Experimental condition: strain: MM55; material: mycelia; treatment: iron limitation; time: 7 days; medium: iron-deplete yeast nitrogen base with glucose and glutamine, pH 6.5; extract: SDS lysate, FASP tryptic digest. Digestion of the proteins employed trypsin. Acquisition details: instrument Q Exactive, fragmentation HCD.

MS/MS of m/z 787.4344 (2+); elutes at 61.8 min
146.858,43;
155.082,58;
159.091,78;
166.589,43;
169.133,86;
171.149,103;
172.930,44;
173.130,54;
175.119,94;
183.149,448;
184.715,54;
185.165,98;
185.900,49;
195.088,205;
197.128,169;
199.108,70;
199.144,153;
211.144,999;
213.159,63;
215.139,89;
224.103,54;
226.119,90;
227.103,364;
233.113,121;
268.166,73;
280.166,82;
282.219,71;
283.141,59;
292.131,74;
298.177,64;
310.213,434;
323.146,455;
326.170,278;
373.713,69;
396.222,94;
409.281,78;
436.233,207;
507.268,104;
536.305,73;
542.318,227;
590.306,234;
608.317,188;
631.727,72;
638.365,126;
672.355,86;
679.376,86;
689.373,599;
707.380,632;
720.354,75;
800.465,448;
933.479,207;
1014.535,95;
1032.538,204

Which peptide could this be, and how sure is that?
GHQIATVPEVPLVVD
Confidence in the match: 0.99

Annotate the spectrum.
233.113 (y2 +VD) | 542.318 (y5 +PLV) | 195.088 (b2 +GH) | 323.146 (b3 +Q) | 436.233 (b4 +I) | 507.268 (b5 +A) | 608.317 (b6 +T) | 707.380 (b7 +V) | 933.479 (b9 +PE) | 1032.538 (b10 +V) | 590.306 (b6-H2O) | 689.373 (b7-H2O) | 1014.535 (b10-H2O) | 280.166 (internal TVP-H2O) | 298.177 (internal TVP) | 310.213 (internal VPL) | 326.170 (internal VPE) | 409.281 (internal VPLV) | 536.305 (internal PEVPL)

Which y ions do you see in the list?
y2 and y5.

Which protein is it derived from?
Large ribosomal subunit protein uL4 C-terminal domain-containing protein (MMYC01_208991, A0A175VVY8), residues 140 to 154.

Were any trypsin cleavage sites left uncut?
None were missed.